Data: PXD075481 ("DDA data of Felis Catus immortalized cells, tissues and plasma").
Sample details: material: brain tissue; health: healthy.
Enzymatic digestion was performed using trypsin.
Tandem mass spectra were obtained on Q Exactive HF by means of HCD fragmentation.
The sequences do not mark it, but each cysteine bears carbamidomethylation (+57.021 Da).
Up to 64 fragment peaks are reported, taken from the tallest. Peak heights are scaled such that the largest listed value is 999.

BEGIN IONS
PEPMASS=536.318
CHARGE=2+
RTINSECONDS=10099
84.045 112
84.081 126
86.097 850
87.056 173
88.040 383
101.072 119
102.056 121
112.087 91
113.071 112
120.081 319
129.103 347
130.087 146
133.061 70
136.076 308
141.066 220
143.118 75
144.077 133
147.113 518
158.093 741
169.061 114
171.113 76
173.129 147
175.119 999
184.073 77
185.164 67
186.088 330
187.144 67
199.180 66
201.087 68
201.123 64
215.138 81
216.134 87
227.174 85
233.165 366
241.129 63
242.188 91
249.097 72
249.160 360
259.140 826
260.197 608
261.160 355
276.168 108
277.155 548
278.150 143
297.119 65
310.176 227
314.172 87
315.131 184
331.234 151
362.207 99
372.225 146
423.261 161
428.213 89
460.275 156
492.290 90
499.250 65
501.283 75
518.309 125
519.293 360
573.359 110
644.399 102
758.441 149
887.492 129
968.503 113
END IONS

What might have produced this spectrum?
VAQEALEALK (confidence 90%)

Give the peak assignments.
{"imm E-H2O": 84.045, "imm K-NH3": 84.081, "imm L/I": 86.097, "imm Q": 101.072, "imm E": 102.056, "y1-H2O": 129.103, "y1-NH3": 130.087, "a2": 143.118, "y1": 147.113, "b2": 171.113, "y2-H2O": 242.188, "y2": 260.197, "internal-EAL": 314.172, "y3": 331.234, "b4": 428.213, "y4": 460.275, "b5": 499.250, "y5": 573.359, "y6": 644.399}

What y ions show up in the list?
y1, y2, y3, y4, y5 and y6.